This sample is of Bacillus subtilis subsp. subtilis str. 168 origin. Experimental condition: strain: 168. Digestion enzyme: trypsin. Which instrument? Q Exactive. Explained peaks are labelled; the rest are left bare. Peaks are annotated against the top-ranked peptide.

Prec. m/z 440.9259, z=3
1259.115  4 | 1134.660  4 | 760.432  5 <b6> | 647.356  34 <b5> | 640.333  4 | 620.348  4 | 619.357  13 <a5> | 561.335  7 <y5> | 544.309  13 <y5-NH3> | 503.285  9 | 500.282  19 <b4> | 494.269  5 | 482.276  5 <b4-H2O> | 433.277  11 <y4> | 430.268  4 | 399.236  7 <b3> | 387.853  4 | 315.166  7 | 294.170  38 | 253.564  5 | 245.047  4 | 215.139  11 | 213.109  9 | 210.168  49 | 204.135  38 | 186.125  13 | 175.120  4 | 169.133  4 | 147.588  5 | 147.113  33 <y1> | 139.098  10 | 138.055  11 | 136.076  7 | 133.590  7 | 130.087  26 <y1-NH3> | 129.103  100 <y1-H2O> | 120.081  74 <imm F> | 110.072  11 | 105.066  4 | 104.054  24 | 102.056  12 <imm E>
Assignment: RLETFLQGTKK
Posterior probability: 0.99
PTMs: none; Explained intensity: 54%; Bond coverage: 6 of 10; From protein: Putative aldehyde dehydrogenase DhaS (dhaS, O34660); Residues: 11-21; Taxon: Bacillus subtilis; Precursor neutral mass: 1319.756 Da; Stretches of unproven order: R1-E3, G8-K10